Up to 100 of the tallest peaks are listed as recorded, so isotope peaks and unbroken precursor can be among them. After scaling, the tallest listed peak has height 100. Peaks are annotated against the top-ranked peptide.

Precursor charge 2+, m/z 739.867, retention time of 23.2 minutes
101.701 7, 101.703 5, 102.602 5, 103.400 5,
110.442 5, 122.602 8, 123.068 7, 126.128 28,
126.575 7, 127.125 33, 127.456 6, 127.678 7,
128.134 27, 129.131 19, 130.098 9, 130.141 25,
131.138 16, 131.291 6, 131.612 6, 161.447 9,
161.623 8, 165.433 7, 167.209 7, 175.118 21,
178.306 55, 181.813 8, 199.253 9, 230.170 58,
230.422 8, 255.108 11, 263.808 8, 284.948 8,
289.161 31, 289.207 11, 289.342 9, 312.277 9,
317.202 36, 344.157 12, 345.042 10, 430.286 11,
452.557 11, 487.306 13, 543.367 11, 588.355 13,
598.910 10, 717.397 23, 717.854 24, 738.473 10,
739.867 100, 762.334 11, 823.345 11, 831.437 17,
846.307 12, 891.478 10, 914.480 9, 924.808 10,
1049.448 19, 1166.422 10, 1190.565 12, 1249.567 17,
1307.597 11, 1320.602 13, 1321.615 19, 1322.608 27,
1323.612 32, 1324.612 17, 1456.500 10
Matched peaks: y1 at 175.12; y2 at 289.16; y6 at 762.33; y9 at 1049.45; b1 at 317.20; b2 at 430.29; b3 at 487.31; b4 at 588.36; b5 at 717.40; b6 at 831.44; b9 at 1190.57; b7-H2O at 914.48; a1 at 289.21; parent²⁺ at 739.87; cleaved tag at 230.17; reporter ion at 126.13; reporter ion at 127.13; reporter ion at 128.13; reporter ion at 129.13; reporter ion at 130.14; reporter ion at 131.14
Suggested sequence: [+229.1629]-SIGTENTEENR
Certainty: secure
Lower-ranked matches: n/a
Calculated mass: 1477.7212 Da
Bond coverage: 8 of 10
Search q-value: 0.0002
Neutral mass: 1477.719 Da
Cleavage: one end was not made by the enzyme

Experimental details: Organism(s): Mus musculus. The sample: material: jejunal tissue. The proteins were cleaved with trypsin. The instrument in this experiment was Orbitrap Fusion Lumos; ions were fragmented by HCD.